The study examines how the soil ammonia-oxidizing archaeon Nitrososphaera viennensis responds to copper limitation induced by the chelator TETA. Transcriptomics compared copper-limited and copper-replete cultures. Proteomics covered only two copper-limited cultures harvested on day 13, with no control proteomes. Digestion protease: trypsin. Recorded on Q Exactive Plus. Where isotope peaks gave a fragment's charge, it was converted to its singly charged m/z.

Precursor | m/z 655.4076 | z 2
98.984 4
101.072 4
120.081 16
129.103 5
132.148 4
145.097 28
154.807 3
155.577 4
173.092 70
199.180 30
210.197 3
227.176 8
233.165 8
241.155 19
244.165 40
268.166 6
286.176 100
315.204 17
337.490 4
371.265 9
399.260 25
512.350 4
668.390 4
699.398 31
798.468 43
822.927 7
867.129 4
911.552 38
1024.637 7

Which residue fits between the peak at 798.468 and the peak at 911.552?
The distance between the peaks is 113.084, which fits the residue mass of leucine or isoleucine (L/I), 113.084.

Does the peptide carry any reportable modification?
No, nothing to report.

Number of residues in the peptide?
The peptide has 13 residues.

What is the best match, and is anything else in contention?
TALIIVGDVIAPK (confidence 99%)

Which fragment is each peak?
129.103 y1-H2O, 145.097 a2, 173.092 b2, 199.180 int LI-CO, 227.176 int LI, 244.165 y2, 268.166 b3-H2O, 286.176 b3, 315.204 y3, 371.265 a4, 399.260 b4, 512.350 b5, 699.398 y7, 798.468 y8, 911.552 y9, 1024.637 y10

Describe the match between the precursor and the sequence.
-0.8 ppm, based on a calculated m/z of 655.4081.

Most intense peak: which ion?
mz=286.176; ion=b3; description=the first 3 residues (TAL), charge 1+